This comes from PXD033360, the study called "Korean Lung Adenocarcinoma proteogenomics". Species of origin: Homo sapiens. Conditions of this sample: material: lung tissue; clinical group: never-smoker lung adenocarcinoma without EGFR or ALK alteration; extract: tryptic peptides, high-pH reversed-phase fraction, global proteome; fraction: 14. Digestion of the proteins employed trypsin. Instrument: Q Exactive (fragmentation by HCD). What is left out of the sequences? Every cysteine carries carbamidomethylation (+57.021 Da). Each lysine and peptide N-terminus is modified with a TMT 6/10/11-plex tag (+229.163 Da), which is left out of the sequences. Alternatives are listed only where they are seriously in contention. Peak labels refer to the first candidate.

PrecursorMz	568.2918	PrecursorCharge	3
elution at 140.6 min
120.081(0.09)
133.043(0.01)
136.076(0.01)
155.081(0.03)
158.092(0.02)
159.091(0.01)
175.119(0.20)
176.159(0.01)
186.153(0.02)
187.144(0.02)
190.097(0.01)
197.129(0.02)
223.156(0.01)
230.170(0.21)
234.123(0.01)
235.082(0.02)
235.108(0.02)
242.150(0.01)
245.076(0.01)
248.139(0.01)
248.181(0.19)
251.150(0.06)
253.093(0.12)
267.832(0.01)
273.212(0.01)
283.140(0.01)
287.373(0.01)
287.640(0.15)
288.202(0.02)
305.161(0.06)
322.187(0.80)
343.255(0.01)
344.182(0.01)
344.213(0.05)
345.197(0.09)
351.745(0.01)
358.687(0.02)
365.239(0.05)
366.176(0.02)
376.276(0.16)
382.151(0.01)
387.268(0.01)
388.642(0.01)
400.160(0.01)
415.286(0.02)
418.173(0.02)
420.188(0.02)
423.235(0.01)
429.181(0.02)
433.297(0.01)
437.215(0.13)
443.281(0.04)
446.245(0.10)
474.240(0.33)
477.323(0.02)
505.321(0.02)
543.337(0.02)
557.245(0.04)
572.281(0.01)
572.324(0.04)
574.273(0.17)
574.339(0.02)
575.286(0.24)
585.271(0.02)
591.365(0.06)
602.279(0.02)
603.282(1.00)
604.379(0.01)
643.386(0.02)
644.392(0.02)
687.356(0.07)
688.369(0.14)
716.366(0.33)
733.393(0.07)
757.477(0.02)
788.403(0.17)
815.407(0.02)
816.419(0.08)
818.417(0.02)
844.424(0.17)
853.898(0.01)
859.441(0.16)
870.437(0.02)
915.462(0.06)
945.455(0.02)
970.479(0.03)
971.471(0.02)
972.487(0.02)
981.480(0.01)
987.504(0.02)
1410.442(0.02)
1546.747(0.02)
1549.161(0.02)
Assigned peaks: {"imm. F": 120.081, "y1-NH3": 158.092, "y1": 175.119, "LH-CO internal": 223.156, "tag ion": 230.170, "LQ internal": 242.150, "LH internal": 251.150, "HD internal": 253.093, "y4^2": 287.640, "y2-NH3": 305.161, "y2": 322.187, "y5^2": 344.182, "b1": 345.197, "LHD internal": 366.176, "HDF internal": 400.160, "y3-NH3": 420.188, "ATLH internal": 423.235, "y3": 437.215, "a2": 446.245, "b2": 474.240, "y4-NH3": 557.245, "y4": 574.273, "a3": 575.286, "b3-H2O": 585.271, "b3": 603.282, "y5": 687.356, "a4": 688.369, "b4": 716.366, "y6": 788.403, "b5": 844.424, "y7": 859.441, "b6": 915.462, "y8-NH3": 970.479, "y8": 987.504}
Plausible peptides:
  DEELQATLHDFR - high
PTMs: only the fixed ones
Calculated mass: 1701.8525 Da
Bonds covered: 11 of 11
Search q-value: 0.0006
Specificity: one end was not made by the enzyme